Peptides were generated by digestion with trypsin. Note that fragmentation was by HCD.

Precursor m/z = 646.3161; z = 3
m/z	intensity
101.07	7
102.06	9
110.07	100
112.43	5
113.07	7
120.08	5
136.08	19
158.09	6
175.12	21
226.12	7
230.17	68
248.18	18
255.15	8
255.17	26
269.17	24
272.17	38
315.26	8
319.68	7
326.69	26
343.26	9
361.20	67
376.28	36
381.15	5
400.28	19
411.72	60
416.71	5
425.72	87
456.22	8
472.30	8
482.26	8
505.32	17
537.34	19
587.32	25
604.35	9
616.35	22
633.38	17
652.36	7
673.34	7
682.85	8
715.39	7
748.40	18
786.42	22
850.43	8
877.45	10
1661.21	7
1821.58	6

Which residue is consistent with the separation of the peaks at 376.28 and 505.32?
Difference 129.04, in line with glutamate (E) (residue mass 129.04).

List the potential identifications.
(tmt)-IGHDS(ph)ELENQEK(tmt) - 90%

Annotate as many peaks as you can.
[(110.07, "imm(H)"), (425.72, "b6-H3PO4(2+)"), (230.17, "tag ion"), (361.20, "b5-H3PO4(2+)"), (376.28, "y1"), (326.69, "b4(2+)"), (269.17, "b3(2+)"), (616.35, "y3-NH3"), (537.34, "b3"), (400.28, "b2"), (633.38, "y3"), (505.32, "y2"), (102.06, "imm(E)"), (343.26, "b1"), (850.43, "b6-H3PO4"), (315.26, "a1"), (482.26, "b7-H3PO4(2+)"), (101.07, "imm(Q)"), (652.36, "b4")]